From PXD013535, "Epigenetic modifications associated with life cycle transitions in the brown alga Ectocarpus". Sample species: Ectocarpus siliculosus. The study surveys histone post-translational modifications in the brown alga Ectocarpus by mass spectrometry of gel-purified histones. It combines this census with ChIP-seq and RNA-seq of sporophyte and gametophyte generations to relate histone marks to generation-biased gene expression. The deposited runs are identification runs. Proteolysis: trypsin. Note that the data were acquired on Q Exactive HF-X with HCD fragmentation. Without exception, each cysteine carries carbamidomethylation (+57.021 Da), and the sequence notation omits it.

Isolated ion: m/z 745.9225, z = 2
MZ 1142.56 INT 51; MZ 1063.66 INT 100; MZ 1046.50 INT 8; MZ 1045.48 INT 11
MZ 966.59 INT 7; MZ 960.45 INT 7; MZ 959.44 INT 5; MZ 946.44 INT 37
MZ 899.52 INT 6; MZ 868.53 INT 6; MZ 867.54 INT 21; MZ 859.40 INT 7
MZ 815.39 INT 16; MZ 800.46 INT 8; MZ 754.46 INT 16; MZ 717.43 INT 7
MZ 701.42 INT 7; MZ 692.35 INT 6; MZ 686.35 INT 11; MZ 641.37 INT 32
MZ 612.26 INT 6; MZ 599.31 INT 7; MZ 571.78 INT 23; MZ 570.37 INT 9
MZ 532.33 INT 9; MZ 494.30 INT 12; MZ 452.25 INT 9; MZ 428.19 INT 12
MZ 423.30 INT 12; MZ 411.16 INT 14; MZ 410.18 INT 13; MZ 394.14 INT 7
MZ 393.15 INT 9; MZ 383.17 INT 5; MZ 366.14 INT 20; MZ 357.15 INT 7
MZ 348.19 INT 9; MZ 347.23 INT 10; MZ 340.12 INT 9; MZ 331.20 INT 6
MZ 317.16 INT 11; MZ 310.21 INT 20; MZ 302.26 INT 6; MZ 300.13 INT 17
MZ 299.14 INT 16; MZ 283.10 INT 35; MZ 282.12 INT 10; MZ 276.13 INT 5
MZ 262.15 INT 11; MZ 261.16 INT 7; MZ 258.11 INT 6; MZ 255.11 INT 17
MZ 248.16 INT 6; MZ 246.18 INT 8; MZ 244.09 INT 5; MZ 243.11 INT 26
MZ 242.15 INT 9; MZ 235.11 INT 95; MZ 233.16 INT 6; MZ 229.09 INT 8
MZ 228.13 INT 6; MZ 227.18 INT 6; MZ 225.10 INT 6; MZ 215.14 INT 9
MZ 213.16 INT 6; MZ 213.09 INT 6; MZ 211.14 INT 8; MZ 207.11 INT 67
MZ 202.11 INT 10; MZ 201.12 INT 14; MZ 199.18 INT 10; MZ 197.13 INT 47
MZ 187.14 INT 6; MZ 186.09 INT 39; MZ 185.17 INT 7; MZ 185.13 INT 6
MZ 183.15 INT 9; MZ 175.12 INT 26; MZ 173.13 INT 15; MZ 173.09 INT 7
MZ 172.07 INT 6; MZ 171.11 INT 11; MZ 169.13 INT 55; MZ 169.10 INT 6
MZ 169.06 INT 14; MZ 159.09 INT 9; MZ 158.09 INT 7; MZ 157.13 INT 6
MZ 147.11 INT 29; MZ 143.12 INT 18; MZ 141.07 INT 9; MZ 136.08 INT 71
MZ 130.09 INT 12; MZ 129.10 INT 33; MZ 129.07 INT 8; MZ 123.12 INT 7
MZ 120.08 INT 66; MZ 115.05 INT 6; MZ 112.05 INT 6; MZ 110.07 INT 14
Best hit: ANGGQPVLIFFTVK
Conf.: very strong
Other contenders: nothing close
Mods: none | Elemental formula: C71H111N17O18 | Share of listed intensity explained: 38% | Order not shown by the fragments: A1-N2
Interpreted peaks: 1063.66 y(9), 120.08 Imm-F, 186.09 b(2), 283.10 b(4)-NH3, 129.10 y(1)-H2O, 641.37 y(5), 147.11 y(1), 243.11 b(3), 867.54 y(7), 310.21 int PVL, 300.13 b(4), 754.46 y(6), 169.06 b(2)-NH3, 411.16 b(5)-NH3, 410.18 b(5)-H2O, 494.30 y(4), 428.19 b(5), 130.09 y(1)-NH3, 423.30 int PVLI, 282.12 b(4)-H2O, 347.23 y(3), 532.33 y(9) 2+, 570.37 int PVLIF, 246.18 y(2), 229.09 int NGG, 966.59 y(8), 357.15 int NGGQ, 158.09 a(2), 225.10 b(3)-H2O
Another precursor seems to contribute: AYLPVMESFGFTK (2+, m/z 745.37): 235.11 b(2), 248.16 y(2), 348.19 b(3), 452.25 y(4), 686.35 y(6), 815.39 y(7), 946.44 y(8), 1142.56 y(10)